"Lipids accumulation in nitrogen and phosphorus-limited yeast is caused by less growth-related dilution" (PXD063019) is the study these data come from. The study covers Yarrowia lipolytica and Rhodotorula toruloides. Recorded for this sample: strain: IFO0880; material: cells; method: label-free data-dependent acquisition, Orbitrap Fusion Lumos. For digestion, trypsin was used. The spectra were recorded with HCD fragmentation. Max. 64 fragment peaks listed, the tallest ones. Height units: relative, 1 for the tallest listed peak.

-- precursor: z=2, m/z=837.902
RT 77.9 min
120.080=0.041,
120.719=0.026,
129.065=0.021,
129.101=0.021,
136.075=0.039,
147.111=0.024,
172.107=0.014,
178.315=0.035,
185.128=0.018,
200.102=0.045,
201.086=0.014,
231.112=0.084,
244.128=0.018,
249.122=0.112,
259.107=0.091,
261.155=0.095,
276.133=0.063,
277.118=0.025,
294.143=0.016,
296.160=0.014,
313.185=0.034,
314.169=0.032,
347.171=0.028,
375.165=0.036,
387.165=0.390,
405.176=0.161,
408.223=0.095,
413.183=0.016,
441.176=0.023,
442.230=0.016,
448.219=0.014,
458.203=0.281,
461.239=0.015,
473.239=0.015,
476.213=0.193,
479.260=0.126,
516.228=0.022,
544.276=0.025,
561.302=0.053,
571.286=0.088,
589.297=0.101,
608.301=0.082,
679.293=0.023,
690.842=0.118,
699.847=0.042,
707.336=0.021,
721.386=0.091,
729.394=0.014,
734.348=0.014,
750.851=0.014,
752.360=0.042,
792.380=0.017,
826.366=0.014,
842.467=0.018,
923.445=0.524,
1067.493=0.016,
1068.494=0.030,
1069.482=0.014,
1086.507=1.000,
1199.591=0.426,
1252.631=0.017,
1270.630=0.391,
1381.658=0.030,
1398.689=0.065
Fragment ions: 1086.507 [y9], 923.445 [y8], 1199.591 [y10], 1270.630 [y11], 387.165 [b3-H2O], 458.203 [b4-H2O], 476.213 [b4], 405.176 [b3], 479.260 [y4], 690.842 [y12-H2O^2+], 249.122 [a2], 589.297 [b5], 261.155 [y2], 408.223 [y3], 259.107 [b2-H2O], 721.386 [y6], 571.286 [b5-H2O], 608.301 [y5], 1398.689 [y12], 276.133 [FQ internal], 561.302 [a5], 200.102 [QA internal], 699.847 [y12^2+], 752.360 [b6], 120.080 [Imm-F], 136.075 [Imm-Y], 313.185 [QAL internal], 314.169 [IEA internal], 1381.658 [y12-NH3], 1068.494 [y9-H2O], 347.171 [FQA internal], 277.118 [b2], 147.111 [y1], 129.101 [y1-H2O], 244.128 [y2-NH3], 185.128 [AL internal], 1067.493 [b9], 461.239 [IEAF internal], 734.348 [b6-H2O], 1069.482 [y9-NH3], 448.219 [a4], 296.160 [IEA-H2O internal], 201.086 [EA internal], 172.107 [QA-CO internal]
Match: EFQALYSDIEAFNK - confident, 99%
Matched intensity: 92%
Order taken from the database: E1-F2, S7-D8